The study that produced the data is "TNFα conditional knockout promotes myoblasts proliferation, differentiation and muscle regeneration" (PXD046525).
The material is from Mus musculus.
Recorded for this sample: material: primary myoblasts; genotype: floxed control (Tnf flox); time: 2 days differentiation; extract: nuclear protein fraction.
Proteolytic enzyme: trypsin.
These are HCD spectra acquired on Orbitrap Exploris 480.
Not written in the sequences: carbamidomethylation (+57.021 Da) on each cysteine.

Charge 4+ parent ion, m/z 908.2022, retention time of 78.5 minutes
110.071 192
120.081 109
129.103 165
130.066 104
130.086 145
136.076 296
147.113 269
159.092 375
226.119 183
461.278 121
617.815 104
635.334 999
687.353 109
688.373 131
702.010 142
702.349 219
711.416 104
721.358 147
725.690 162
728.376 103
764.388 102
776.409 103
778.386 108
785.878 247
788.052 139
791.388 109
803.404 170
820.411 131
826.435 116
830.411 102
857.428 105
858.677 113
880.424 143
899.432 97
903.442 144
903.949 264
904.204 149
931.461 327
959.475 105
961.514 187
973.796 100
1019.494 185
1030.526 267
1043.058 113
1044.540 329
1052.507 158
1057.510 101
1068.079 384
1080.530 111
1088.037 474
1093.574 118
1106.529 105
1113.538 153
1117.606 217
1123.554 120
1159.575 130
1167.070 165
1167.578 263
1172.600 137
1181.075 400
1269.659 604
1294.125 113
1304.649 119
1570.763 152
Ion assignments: 147.113 y1, 688.373 y6, 803.404 y7, 931.461 y8, 1044.540 y9, 1172.600 y10, 1269.659 y11, 635.334 y11^2, 728.376 y12^2, 1030.526 y18^2, 687.353 y18^3, 830.411 y21^3, 973.796 y25^3, 1019.494 y26^3, 461.278 b4, 711.416 b6, 826.435 b7, 1304.649 b11, 721.358 b12^2, 1570.763 b13, 785.878 b13^2, 959.475 b16^2, 1052.507 b18^2, 702.010 b18^3, 1088.037 b19^2, 725.690 b19^3, 1181.075 b20^2, 129.103 y1-H2O, 130.086 y1-NH3, 903.949 prec-NH3^4, 226.119 int(PQ), 110.071 imm. H, 120.081 imm. F, 136.076 imm. Y, 159.092 imm. W, 702.349 b18^3 13C, 904.204 prec-NH3^4 13C
Leading candidate: ISLFLHN[+0.9840]SEVYHEPHIADAWPQLQDHFSAVK
ID confidence: 95%
Close rivals: nothing close
Molecular formula: C168H241N43O48
Theoretical neutral mass: 3628.7739 Da
Error: +1.6 ppm
Share of listed intensity explained: 69%
Bonds covered: 18 of 30
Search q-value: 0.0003
Source protein: Multifunctional procollagen lysine hydroxylase and glycosyltransferase LH3 (Plod3, Q9R0E1)
Taxon: Mus musculus
Neutral mass: 3628.780 Da